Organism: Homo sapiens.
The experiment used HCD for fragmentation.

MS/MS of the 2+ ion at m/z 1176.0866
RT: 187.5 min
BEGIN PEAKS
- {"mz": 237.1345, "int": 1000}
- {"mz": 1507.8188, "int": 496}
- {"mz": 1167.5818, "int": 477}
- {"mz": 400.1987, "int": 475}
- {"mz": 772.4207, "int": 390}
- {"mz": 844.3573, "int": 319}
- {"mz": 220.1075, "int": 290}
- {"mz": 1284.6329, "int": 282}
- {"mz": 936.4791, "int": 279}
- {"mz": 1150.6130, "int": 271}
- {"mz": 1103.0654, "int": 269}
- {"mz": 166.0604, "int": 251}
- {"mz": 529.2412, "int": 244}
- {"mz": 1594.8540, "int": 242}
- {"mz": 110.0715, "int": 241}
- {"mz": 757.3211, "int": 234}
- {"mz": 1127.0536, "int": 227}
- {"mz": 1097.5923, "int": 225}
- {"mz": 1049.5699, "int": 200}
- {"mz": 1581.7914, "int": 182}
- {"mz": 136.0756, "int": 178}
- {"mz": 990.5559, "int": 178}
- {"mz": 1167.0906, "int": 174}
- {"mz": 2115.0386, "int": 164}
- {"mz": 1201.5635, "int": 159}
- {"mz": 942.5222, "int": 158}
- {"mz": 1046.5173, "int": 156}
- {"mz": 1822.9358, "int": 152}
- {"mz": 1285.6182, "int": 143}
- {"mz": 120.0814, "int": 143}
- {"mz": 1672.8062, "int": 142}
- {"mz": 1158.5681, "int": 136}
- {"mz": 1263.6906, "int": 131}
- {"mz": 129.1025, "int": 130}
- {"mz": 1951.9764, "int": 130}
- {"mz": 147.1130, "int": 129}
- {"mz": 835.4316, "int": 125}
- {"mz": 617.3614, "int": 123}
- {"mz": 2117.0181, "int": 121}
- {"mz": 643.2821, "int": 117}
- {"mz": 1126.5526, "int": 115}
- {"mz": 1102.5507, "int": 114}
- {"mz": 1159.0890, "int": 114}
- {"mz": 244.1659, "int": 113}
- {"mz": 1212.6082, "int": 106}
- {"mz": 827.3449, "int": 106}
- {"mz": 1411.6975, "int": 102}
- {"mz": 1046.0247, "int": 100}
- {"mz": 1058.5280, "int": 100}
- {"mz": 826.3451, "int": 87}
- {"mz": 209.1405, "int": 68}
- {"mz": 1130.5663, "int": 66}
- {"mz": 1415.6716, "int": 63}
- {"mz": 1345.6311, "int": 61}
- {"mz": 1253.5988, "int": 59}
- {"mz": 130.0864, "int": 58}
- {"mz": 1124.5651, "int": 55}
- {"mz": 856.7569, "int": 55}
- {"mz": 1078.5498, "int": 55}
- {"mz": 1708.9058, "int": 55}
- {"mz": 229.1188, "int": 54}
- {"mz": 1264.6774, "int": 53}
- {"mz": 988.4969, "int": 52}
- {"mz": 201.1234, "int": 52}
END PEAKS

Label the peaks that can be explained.
617.3614 y5, 835.4316 y7 +SM, 936.4791 y8 +T, 1049.5699 y9 +I, 1150.6130 y10 +T, 1263.6906 y11 +L, 1507.8188 y13 +PF, 1594.8540 y14 +S, 1708.9058 y15 +N, 1822.9358 y16 +N, 1951.9764 y17 +E, 2115.0386 y18 +Y, 1126.5526 y19^2 +H, 237.1345 b2 +VH, 400.1987 b3 +Y, 529.2412 b4 +E, 643.2821 b5 +N, 757.3211 b6 +N, 844.3573 b7 +S, 1201.5635 b10 +PFL, 1046.0247 b18^2, 1102.5507 b19^2 +I, 826.3451 b7-H2O, 209.1405 a2, 1167.0906 precursor-H2O^2, 1167.5818 precursor-NH3^2, 110.0715 imm H, 120.0814 imm F, 136.0756 imm Y, 1046.5173 b18^2 M+1, 1127.0536 y19^2 M+1

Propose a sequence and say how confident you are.
VHYENNSPFLTITSMTRVIE, 99%

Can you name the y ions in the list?
y5, y7, y8, y9, y10, y11, y13, y14, y15, y16, y17, y18 and y19.

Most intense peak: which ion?
What appears at m/z 237.1345 is b2, namely the first 2 residues (VH), charge 1+.